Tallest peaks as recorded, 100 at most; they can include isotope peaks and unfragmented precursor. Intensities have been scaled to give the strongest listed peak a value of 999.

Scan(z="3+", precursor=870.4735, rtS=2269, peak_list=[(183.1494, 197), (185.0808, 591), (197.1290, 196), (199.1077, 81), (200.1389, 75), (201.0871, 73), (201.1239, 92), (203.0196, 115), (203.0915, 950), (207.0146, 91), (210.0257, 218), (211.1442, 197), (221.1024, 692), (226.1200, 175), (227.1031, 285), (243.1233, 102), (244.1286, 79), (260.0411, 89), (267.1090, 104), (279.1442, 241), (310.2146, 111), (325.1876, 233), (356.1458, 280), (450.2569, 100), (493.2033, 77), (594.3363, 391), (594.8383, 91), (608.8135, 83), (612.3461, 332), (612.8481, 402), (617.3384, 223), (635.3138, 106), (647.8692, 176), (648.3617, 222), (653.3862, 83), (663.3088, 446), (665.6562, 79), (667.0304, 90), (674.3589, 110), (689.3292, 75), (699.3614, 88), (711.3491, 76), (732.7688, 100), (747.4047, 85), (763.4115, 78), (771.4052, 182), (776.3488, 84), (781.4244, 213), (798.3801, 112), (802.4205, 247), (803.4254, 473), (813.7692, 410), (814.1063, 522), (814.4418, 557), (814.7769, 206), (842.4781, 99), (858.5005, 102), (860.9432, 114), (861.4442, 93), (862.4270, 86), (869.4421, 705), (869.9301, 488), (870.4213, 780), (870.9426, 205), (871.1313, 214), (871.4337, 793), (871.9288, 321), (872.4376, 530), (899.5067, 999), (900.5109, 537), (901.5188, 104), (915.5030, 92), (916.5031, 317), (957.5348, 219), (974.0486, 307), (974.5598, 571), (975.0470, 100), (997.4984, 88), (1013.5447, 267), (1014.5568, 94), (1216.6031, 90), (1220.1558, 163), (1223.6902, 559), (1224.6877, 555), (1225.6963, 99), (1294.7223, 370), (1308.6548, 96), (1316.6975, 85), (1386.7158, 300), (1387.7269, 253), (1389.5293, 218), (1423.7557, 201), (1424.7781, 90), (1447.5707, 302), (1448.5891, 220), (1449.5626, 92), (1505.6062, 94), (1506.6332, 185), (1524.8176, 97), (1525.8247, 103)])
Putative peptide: VAPEEHPVLLTEAPLNPK(cam)ANREK - less likely, 20%; alternatively VAPEEHPVLLTEAPLNPKANRE(cam)K - less likely, 15%; alternatively VAPEEHPVLLTEAPLNPKANREK(cam) - less likely, 5%; alternatively something unlisted - about even, 60%
Assignments, taking the likeliest candidate: int PVL at 310.21, int PLN at 325.19, int PEE at 356.15, y7++ at 450.26, int PEEH at 493.20, y10++ at 612.35, y10++ isotope at 612.85, y5+ at 617.34, a6+ at 635.31, y11++ at 647.87, int PVLLTE at 653.39, b6+ at 663.31, int PEEHPV at 689.33, y20+++ at 781.42, y21+++ at 813.77, y21+++ isotope at 814.11, y21+++ 2nd isotope at 814.44, y21+++ 3rd isotope at 814.78, y7+ at 899.51, y7+ isotope at 900.51, y7+ 2nd isotope at 901.52, y17++ at 974.05, y8+ at 1013.54, y8+ isotope at 1014.56, y21++ at 1220.16, y10+ at 1223.69, y10+ isotope at 1224.69, y10+ 2nd isotope at 1225.70, y11+ at 1294.72, b13+ at 1386.72, b13+ isotope at 1387.73, y12+ at 1423.76, y13+ at 1524.82, y13+ isotope at 1525.82

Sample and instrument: The sample originates from Homo sapiens. The protease used was trypsin. Mass spectrometer: Q Exactive HF. Fragmentation method: HCD.